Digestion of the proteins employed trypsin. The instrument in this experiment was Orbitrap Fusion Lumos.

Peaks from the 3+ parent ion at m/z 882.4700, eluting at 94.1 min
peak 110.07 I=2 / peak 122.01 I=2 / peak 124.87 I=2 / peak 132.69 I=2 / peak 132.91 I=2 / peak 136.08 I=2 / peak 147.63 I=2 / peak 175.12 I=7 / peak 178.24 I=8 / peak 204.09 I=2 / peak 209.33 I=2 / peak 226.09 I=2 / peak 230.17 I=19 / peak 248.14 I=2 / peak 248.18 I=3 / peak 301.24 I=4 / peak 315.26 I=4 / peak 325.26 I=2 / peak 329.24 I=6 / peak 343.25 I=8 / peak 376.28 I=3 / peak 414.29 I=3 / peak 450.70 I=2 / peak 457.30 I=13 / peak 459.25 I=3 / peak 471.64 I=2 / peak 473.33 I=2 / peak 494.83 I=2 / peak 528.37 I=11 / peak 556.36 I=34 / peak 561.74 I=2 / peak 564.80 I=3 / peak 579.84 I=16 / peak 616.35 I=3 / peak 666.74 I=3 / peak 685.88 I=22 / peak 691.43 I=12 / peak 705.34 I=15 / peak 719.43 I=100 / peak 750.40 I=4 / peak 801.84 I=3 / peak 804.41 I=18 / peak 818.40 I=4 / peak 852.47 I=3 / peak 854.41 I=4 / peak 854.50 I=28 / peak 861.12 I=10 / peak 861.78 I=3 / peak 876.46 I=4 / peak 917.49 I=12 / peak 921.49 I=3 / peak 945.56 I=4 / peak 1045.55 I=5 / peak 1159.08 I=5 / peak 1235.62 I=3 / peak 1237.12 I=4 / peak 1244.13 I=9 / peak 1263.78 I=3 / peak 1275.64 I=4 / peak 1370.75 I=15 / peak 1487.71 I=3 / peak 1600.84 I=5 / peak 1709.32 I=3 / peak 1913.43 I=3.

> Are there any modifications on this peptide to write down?
Yes. Modification entry: a TMT 6/10/11-plex tag on the N-terminus, carbamidomethylation on C2 and a TMT 6/10/11-plex tag on K17.

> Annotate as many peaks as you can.
175.12	y1
230.17	intact tag
301.24	a1
329.24	b1
579.84	y8 2+
685.88	y10 2+
705.34	b4
750.40	y11 2+
804.41	b5
876.46	precursor-H2O 3+
917.49	b6
921.49	y14 2+
945.56	y6
1045.55	b7
1159.08	y18 2+
1275.64	b9
1370.75	y10
1487.71	b11
1600.84	y12

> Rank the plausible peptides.
(tmt)-VC(cam)SEVLQTEPDNVNALK(tmt)DR
Certainty: 99%

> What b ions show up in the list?
b1, b4, b5, b6, b7, b9 and b11.

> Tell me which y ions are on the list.
y1, y6, y8, y10, y11, y12, y14 and y18.

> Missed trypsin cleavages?
The count is 1, after K17.

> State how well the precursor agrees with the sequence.
The m/z calculates to 882.4705, so the error is -0.5 ppm.